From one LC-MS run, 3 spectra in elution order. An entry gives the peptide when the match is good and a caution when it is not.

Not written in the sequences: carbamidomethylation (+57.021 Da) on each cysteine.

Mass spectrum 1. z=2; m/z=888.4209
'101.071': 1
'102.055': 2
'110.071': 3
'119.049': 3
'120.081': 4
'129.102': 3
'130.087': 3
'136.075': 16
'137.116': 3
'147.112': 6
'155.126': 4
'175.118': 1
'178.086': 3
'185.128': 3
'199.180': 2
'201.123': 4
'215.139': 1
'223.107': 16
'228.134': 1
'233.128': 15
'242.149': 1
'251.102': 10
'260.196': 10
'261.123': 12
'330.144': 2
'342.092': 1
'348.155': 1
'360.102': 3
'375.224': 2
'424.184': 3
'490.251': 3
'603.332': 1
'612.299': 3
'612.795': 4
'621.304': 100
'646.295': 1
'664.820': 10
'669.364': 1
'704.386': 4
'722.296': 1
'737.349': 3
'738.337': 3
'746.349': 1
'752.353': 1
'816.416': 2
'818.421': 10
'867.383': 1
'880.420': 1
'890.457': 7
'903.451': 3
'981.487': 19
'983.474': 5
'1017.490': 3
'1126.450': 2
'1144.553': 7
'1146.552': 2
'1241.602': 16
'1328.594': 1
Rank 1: (ac)-KNYSPYYNTIDDLK [0.70]; K(ac)NYSPYYNTIDDLK [0.15]
The fragments leave the site open.
Protein: Keratin, type I cytoskeletal 9 (KRT9, P35527) | Residues: 199-212 | Organism: Homo sapiens
Ions assigned (best match):
129.10,y1-H2O+
130.09,y1-NH3+
136.08,Y immonium
147.11,y1+
215.14,int TI
223.11,int YS-CO
233.13,int PY-CO
251.10,int YS
260.20,y2+
261.12,int PY
330.14,int YSP-H2O
348.16,int YSP
375.22,y3+
424.18,int PYY
490.25,y4+
603.33,y5+
612.30,y10-H2O++
612.80,y10-NH3++
621.30,y10++
664.82,y11++
704.39,y6+
737.35,y12-H2O++
746.35,y12++
818.42,y7+
981.49,y8+
1144.55,y9+
1241.60,y10+

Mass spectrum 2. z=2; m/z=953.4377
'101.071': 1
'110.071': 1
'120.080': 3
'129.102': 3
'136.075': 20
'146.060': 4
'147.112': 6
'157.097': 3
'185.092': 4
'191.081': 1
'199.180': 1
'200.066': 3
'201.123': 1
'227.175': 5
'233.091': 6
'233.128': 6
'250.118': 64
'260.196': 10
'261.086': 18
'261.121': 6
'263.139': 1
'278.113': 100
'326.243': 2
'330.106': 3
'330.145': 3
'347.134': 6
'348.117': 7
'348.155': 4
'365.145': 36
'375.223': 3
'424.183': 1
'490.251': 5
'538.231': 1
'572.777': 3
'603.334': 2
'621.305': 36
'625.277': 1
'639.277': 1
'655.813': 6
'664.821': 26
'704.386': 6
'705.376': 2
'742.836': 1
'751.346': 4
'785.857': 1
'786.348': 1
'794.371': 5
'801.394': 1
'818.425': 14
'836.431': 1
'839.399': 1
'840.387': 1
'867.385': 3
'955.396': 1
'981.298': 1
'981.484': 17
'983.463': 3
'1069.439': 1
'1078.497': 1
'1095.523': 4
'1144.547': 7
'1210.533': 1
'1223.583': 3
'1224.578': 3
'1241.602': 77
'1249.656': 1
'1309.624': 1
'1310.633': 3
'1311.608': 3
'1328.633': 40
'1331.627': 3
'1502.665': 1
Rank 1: Q(deam)K(carb)NYSPYYNTIDDLK [0.35]; (carb)-Q(deam)KNYSPYYNTIDDLK [0.20]; (carb)-QKN(deam)YSPYYNTIDDLK [0.20]; (carb)-QKNYSPYYNTIDDLK selected as M+1 [0.10]
Protein: Keratin, type I cytoskeletal 9 (KRT9, P35527) | Residues: 198-212 | Organism: Homo sapiens
Ions assigned (best match):
129.10,y1-H2O+
136.08,Y immonium
147.11,y1+
157.10,int SP-CO
185.09,int SP
233.13,int PY-CO
250.12,int NY-CO
260.20,y2+
261.12,int PY
278.11,int NY
330.15,int YSP-H2O
347.13,int NYS-H2O
348.16,int YSP
365.15,int NYS
375.22,y3+
424.18,int PYY
490.25,y4+
538.23,int PYYN
572.78,y9++
603.33,y5+
621.31,y10++
639.28,int PYYNT
655.81,y11-H2O++
664.82,y11++
704.39,y6+
794.37,y13-H2O++
801.39,y7-NH3+
818.43,y7+
981.48,y8+
1144.55,y9+
1223.58,y10-H2O+
1224.58,y10-NH3+
1241.60,y10+
1310.63,y11-H2O+
1311.61,y11-NH3+
1328.63,y11+

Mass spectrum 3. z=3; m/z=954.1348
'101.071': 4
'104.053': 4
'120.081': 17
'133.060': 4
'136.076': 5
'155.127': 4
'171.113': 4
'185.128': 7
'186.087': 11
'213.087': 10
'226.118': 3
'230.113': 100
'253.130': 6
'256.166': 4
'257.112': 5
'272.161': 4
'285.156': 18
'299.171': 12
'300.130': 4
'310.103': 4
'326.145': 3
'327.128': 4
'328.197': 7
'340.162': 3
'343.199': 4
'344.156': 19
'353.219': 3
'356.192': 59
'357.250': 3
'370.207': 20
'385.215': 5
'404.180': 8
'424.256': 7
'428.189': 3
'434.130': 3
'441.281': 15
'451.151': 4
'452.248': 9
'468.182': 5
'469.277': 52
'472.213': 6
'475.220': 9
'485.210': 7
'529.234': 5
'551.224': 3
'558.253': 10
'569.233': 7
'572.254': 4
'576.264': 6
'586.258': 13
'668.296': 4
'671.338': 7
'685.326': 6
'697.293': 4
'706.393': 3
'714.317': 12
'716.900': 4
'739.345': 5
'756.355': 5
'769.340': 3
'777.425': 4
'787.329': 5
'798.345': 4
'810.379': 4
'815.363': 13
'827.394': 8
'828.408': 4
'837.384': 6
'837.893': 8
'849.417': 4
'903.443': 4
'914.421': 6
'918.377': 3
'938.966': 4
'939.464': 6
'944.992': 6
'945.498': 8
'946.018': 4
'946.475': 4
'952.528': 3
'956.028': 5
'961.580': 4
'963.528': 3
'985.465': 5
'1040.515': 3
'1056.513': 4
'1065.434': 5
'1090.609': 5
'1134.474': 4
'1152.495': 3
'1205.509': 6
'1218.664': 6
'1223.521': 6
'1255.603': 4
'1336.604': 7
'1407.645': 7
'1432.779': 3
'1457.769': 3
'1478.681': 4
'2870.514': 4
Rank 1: AVNALPQNMTSQMFSAIAAVTGQGQNPN [0.85]; AVNALPQNMTSQMFSAIAAVTQGGQNPN [0.15]
Two adjacent residues could be the other way round.
Molecular formula: C120H194N36O41S2 | Calculated mass: 2859.3644 Da | Precursor mass error: +6.4 ppm | Bonds covered: 17 of 27 | Protein: Transcription elongation factor SPT6 (SUPT6H, Q7KZ85) | Residues: 1551-1578 | Organism: Homo sapiens
Ions assigned (best match):
101.07,Q immonium
104.05,M immonium
120.08,F immonium
133.06,y1+
171.11,b2+
185.13,int AL
186.09,int NA
213.09,y2-NH3+
226.12,int PQ
230.11,y2+
256.17,int AIA
272.16,int SAI
285.16,b3+
299.17,int NAL
300.13,int GQN
326.15,y3-H2O+
327.13,y3-NH3+
328.20,a4+
340.16,int PQN
343.20,int SAIA
344.16,y3+
356.19,b4+
428.19,int QGQN
441.28,a5+
452.25,b5-NH3+
469.28,b5+
472.21,y4+
529.23,y5+
697.29,y7-NH3+
714.32,y7+
798.35,y8-NH3+
815.36,y8+
914.42,y9+
939.46,b9+
985.47,y10+
1040.52,b10+
1056.51,y11+
1255.60,b12+

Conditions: The sample was sourced from Homo sapiens. Experimental condition: material: breast tumour tissue (FFPE) spiked with super-SILAC mix. Fragmentation = HCD.